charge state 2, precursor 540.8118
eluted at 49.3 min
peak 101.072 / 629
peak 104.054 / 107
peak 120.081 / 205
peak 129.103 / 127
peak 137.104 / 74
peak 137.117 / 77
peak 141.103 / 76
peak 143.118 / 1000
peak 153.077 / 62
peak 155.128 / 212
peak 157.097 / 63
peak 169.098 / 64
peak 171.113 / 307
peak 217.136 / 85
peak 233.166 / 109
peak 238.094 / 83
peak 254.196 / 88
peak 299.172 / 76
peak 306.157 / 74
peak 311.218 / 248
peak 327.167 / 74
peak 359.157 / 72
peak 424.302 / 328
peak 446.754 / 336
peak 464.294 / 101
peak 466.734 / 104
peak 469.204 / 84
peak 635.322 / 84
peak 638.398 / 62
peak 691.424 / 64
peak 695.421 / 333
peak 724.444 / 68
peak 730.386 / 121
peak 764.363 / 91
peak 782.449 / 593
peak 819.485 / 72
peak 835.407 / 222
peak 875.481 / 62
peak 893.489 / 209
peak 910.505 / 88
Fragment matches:
y1 +K[+8.0142]	155.13
y2 +V	254.20
y3 +G	311.22
y4 +I	424.30
y6 +VD	638.40
y7 +G	695.42
y8 +S	782.45
y9 +Q	910.51
b2 +GL	171.11
b3 +Q	299.17
y1-H2O	137.12
y9-NH3	893.49
y9-H2O++	446.75
a2	143.12
internal GV-CO	129.10
internal GV	157.10
internal SGVD	359.16
Imm-Q	101.07
Shortlist:
1. GLQSGVDIGVK[+8.0142] (99%)
Modifications: a heavy SILAC label on K11
Calculated monoisotopic mass: 1079.6066 Da
Precursor mass error: +2.2 ppm
Matched intensity: 70%
Bonds covered: 8 of 10
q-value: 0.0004
Protein's organism: Homo sapiens
Precursor neutral mass: 1079.609 Da
Order taken from the database: G1-L2, V6-D7

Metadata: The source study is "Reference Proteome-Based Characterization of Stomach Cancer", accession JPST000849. Species of origin: Homo sapiens. Recorded for this sample: strain: MKN-74; material: cells; health: stomach cancer; fraction: fraction 7. The digest was prepared with trypsin. These are HCD spectra acquired on Q Exactive.